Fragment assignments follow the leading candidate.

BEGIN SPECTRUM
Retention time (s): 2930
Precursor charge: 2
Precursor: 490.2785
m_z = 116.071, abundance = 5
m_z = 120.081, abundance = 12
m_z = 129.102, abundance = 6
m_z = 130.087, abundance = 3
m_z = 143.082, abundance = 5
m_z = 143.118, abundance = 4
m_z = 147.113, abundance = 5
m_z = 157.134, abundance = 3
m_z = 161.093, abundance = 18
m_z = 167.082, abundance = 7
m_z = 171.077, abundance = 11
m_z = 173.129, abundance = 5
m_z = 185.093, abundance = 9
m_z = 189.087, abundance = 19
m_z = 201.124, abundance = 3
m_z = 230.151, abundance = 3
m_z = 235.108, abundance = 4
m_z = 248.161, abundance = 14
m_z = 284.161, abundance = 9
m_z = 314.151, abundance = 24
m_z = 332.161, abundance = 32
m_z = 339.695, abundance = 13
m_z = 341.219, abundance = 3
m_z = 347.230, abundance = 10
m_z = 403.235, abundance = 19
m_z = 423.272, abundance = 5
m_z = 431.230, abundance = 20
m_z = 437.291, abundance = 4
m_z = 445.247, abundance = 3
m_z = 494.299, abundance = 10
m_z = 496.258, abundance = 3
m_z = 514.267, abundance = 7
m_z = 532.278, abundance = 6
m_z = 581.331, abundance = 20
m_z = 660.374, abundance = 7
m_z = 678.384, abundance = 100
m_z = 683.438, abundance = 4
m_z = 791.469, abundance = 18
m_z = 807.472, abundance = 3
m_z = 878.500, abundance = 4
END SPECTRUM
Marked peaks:
120.081	immonium F
129.102	y1-H2O
130.087	y1-NH3
147.113	y1
161.093	a2
167.082	internal PS-H2O
171.077	b2-H2O
173.129	internal SL-CO
185.093	internal PS
189.087	b2
201.124	internal SL
230.151	y2-H2O
235.108	internal SF
248.161	y2
284.161	b3-H2O
314.151	internal PSF-H2O
332.161	internal PSF
339.695	y6++
347.230	y3
431.230	internal PSFV
445.247	internal LPSF
494.299	y4
532.278	internal PSFVT
581.331	y5
660.374	y6-H2O
678.384	y6
791.469	y7
878.500	y8
Assignment: TSLPSFVTK - confident
Modifications: none; Elemental formula: C45H74N10O14; Calculated mass: 978.5386 Da; Precursor mass error: +3.9 ppm; Share of listed intensity explained: 86%; Bond coverage: 8 of 8; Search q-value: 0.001; Protein match: Protein prenyltransferase alpha subunit repeat-containing protein 1 (PTAR1, Q7Z6K3); Neutral mass: 978.542 Da; Stretches of unproven order: none

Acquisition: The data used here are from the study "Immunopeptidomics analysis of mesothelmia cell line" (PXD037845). Species: Homo sapiens. The peptides under study were measured in the absence of a protease digestion step. Note that the instrument was Orbitrap Fusion.